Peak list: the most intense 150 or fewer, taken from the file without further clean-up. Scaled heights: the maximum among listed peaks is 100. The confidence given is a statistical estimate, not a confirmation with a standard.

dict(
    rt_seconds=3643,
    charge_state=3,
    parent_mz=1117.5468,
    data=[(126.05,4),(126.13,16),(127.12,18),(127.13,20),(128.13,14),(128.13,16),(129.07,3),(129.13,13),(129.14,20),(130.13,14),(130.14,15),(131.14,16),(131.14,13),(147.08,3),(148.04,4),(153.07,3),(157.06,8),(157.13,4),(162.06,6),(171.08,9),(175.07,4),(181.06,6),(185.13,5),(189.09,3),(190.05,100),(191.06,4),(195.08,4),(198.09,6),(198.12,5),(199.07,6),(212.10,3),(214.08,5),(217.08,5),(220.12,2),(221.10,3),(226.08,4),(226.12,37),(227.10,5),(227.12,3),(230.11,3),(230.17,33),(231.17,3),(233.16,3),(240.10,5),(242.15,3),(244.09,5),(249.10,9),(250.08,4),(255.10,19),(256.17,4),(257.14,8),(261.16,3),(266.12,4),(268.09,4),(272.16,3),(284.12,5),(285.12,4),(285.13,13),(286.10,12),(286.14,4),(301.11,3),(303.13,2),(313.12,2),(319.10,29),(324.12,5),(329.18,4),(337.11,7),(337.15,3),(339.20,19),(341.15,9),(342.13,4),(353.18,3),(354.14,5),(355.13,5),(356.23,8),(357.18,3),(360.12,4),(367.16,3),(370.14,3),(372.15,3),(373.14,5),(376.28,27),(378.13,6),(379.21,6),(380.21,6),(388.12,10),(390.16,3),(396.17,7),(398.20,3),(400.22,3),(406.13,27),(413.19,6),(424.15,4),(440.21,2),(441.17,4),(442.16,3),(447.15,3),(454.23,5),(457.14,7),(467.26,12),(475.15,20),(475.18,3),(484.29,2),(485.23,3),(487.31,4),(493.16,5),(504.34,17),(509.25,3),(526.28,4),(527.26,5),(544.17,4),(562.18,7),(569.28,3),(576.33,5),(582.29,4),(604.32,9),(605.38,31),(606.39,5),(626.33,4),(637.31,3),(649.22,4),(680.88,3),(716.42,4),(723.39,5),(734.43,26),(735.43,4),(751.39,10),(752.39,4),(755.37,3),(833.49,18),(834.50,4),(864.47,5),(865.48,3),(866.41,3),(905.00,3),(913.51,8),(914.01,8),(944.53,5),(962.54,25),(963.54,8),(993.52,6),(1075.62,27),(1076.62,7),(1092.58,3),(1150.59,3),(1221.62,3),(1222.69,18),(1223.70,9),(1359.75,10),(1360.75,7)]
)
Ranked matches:
- [Acetyl]-M[Oxidation]ESSSSSSGSALAAVDPQLQHFIEVETQK[TMT6plex]: 99%
Molecular formula: C139[13C]4H229N36[15N]O53S
Theoretical neutral mass: 3349.6187 Da
Share of listed intensity explained: 78%
Backbone bonds with an ion: 14 of 28
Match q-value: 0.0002
From protein: Mitochondrial import inner membrane translocase subunit Tim8 A (Timm8a, Q9WVA1)
Residues: 1-29
Taxon: Rattus norvegicus
Stretches of unproven order: S5-D16, P17-Q20
Labelled peaks:
376.28 → y_1
504.34 → y_2
605.38 → y_3
734.43 → y_4
833.49 → y_5
962.54 → y_6
1075.62 → y_7
1222.69 → y_8
1359.75 → y_9
913.51 → y_13++
190.05 → b_1
319.10 → b_2
406.13 → b_3
493.16 → b_4
487.31 → y_2-NH3
716.42 → y_4-H2O
944.53 → y_6-H2O
905.00 → y_13-NH3++
255.10 → b_2-CH4SO
342.13 → b_3-CH4SO
388.12 → b_3-H2O
475.15 → b_4-H2O
562.18 → b_5-H2O
649.22 → b_6-H2O
162.06 → a_1
378.13 → a_3
147.08 → int. SS-CO
157.06 → int. SS-H2O
157.13 → int. AL-CO
175.07 → int. SS
185.13 → int. AL
189.09 → int. ES-CO
198.12 → int. PQ-CO
199.07 → int. ES-H2O
212.10 → int. TQ-H2O
217.08 → int. ES
226.12 → int. PQ
230.11 → int. TQ
233.16 → int. FI-CO
242.15 → int. QL
256.17 → int. ALA
257.14 → int. HF-CO
261.16 → int. FI
266.12 → int. QH
272.16 → int. SAL
285.13 → int. HF
286.14 → int. AVD
303.13 → int. SGSA
329.18 → int. GSAL
339.20 → int. PQL
341.15 → int. DPQ
357.18 → int. AAVD
379.21 → int. LQH
413.19 → int. QHF
440.21 → int. VDPQ
454.23 → int. DPQL
467.26 → int. PQLQ
526.28 → int. LQHF
527.26 → int. HFIE
604.32 → int. PQLQH
751.39 → int. PQLQHF
230.17 → tag ion
126.13 → reporter ion
127.12 → reporter ion
127.13 → reporter ion
128.13 → reporter ion
128.13 → reporter ion
129.13 → reporter ion
129.14 → reporter ion
130.13 → reporter ion
130.14 → reporter ion
131.14 → reporter ion
131.14 → reporter ion
191.06 → b_1 iso1
227.12 → int. PQ iso1
231.17 → tag ion iso1
606.39 → y_3 iso1
735.43 → y_4 iso1
752.39 → int. PQLQHF iso1
834.50 → y_5 iso1
914.01 → y_13++ iso1
963.54 → y_6 iso1
1076.62 → y_7 iso1
1223.70 → y_8 iso1
1360.75 → y_9 iso1

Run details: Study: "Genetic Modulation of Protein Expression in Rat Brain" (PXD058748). Sample species: Rattus norvegicus. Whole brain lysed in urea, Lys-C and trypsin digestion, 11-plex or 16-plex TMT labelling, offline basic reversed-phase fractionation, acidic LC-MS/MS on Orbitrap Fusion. Proteins were cut into peptides with trypsin. Measured on Orbitrap Fusion (HCD).